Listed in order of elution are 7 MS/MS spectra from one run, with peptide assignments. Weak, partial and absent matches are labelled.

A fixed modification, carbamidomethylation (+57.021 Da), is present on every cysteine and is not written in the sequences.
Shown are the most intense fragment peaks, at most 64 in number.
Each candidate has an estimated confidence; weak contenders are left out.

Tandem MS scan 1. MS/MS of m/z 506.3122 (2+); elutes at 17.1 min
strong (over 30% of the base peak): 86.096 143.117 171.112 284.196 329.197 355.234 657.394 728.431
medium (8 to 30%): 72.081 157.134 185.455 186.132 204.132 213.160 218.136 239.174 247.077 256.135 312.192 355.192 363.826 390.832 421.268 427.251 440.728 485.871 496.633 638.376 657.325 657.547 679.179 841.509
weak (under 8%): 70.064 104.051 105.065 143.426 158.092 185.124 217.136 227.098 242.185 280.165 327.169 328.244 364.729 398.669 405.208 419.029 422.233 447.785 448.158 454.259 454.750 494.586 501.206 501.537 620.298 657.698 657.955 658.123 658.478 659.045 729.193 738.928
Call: AVIAPSAVVGK
Est. probability: 0.90
Identified fragments:
204.13 → y2
657.39 → y7
329.20 → y7^2+
728.43 → y8
841.51 → y9
421.27 → y9^2+
171.11 → b2
284.20 → b3
355.23 → b4
143.12 → a2
213.16 → int VI
327.17 → int APSA
70.06 → P immonium
72.08 → V immonium
86.10 → L/I immonium

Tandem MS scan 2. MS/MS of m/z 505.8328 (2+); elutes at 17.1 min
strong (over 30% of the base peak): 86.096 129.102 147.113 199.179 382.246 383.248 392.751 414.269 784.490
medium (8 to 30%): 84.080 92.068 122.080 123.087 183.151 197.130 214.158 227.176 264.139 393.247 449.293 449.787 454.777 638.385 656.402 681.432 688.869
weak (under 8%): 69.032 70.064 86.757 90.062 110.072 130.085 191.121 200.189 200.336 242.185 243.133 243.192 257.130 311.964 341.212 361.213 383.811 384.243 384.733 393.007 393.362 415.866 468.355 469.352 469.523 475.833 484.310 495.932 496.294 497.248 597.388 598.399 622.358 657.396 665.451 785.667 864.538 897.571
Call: LIKLEPGLK
Est. probability: 0.99
Identified fragments:
147.11 → y1
414.27 → y4
656.40 → y6
784.49 → y7
392.75 → y7^2+
897.57 → y8
449.29 → y8^2+
227.18 → b2
468.36 → b4
597.39 → b5
864.54 → b8
129.10 → y1-18
130.09 → y1-17
242.19 → y2-18
638.39 → y6-18
384.24 → y7-17^2+
199.18 → a2
243.13 → int LE
70.06 → P immonium
84.08 → K-17 immonium
86.10 → L/I immonium

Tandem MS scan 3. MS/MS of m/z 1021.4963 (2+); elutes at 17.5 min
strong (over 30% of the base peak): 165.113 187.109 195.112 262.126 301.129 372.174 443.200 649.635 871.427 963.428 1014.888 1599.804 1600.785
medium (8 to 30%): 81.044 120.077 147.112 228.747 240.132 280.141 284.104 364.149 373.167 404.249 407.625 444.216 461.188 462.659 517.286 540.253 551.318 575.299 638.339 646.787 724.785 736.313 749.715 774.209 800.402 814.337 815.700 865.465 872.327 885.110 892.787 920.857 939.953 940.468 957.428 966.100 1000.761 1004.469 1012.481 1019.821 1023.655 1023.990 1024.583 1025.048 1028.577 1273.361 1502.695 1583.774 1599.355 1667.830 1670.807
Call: YHAAPCNSIYNISFEKK
Est. probability: 0.99
Identified fragments:
147.11 → y1
404.25 → y3
551.32 → y4
638.34 → y5
865.47 → y7
1599.80 → y13
800.40 → y13^2+
1670.81 → y14
871.43 → y15^2+
939.95 → y16^2+
301.13 → b2
372.17 → b3
443.20 → b4
540.25 → b5
814.34 → b7
1012.48 → precursor-18^2+
240.13 → int AAP
280.14 → int HAA
364.15 → int SFE

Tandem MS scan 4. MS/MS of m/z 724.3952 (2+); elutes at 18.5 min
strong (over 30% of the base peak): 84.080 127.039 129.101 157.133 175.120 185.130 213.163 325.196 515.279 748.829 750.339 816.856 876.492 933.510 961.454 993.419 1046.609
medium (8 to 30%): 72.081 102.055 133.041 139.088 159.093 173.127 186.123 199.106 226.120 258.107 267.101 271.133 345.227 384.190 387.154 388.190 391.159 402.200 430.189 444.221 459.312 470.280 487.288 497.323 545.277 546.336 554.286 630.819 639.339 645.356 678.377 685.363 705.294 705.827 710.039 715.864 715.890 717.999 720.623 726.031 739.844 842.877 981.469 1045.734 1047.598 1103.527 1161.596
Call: TGKDLGPAYSILGR
Est. probability: 0.90
Identified fragments:
175.12 → y1
345.23 → y3
876.49 → y8
933.51 → y9
1046.61 → y10
645.36 → y12^2+
402.20 → b4
515.28 → b5
384.19 → b4-18
554.29 → b6-18
487.29 → a5
715.89 → precursor-17^2+
226.12 → int GPA
84.08 → K-17 immonium

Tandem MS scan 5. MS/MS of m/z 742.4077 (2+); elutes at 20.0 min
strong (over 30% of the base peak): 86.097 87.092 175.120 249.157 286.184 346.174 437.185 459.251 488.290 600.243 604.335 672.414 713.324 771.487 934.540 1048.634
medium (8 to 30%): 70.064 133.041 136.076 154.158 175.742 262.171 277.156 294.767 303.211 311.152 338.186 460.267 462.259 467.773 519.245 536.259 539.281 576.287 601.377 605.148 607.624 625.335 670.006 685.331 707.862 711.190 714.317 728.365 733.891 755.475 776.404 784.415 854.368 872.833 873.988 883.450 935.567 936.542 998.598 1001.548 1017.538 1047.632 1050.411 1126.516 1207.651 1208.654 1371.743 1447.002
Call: LYCIYVAIGQKR
Est. probability: 0.99
Identified fragments:
175.12 → y1
303.21 → y2
488.29 → y4
601.38 → y5
672.41 → y6
771.49 → y7
934.54 → y8
467.77 → y8^2+
1047.63 → y9
1207.65 → y10
604.34 → y10^2+
277.16 → b2
437.19 → b3
713.32 → b5
883.45 → b7
286.18 → y2-17
249.16 → a2
733.89 → precursor-17^2+
600.24 → int YCIY
86.10 → L/I immonium
133.04 → C(cam) immonium
136.08 → Y immonium

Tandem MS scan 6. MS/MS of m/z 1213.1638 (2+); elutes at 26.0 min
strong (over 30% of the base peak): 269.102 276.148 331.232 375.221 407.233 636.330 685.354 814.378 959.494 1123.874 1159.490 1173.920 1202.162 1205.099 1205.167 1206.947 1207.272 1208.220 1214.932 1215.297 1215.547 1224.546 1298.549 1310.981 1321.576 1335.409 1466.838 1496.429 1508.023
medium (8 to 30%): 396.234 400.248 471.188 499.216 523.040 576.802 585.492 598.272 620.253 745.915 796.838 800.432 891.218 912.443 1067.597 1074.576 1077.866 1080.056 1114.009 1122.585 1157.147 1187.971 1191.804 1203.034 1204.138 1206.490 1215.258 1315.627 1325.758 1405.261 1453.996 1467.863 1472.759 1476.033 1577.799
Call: NASVFINRPALGILPPENFVEK
Est. probability: 0.60
Identified fragments:
375.22 → y3
636.33 → y5
959.49 → y8
1466.84 → b14
1204.14 → precursor-18^2+

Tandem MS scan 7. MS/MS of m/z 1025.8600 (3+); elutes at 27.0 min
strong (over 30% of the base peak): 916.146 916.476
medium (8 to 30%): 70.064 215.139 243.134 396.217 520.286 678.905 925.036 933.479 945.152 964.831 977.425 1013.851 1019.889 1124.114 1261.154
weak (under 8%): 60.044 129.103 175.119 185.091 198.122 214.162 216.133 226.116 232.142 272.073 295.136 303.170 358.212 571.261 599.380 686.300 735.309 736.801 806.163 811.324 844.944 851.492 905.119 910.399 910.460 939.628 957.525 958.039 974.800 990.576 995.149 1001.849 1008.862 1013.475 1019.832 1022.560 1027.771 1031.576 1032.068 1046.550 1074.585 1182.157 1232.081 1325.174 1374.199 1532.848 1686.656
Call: ELSPQCNVSFLLSEDGSGKGAALITAVGVR
Est. probability: 0.90
Identified fragments:
175.12 → y1
678.91 → y15^2+
957.53 → y20^2+
1074.59 → y22^2+
1124.11 → y23^2+
1261.15 → y25^2+
1325.17 → y26^2+
916.15 → y27^3+
945.15 → y28^3+
243.13 → b2
1022.56 → y21-17^2+
910.40 → b8-18
215.14 → a2
60.04 → S immonium
70.06 → P immonium
916.48 → y27^3+ isotope

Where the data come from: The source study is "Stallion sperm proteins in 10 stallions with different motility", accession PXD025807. The biological material was derived from Equus caballus. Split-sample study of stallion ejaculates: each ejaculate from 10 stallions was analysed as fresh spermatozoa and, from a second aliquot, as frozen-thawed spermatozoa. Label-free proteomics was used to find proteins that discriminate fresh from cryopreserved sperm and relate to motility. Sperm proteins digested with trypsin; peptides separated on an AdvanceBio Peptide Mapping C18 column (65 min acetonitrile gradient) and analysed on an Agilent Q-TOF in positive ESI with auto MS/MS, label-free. Recorded for this sample: material: spermatozoa; method: reversed-phase UHPLC, positive ESI, Q-TOF, auto MS/MS, label-free. Proteolytic enzyme: trypsin. The data were collected using CID fragmentation.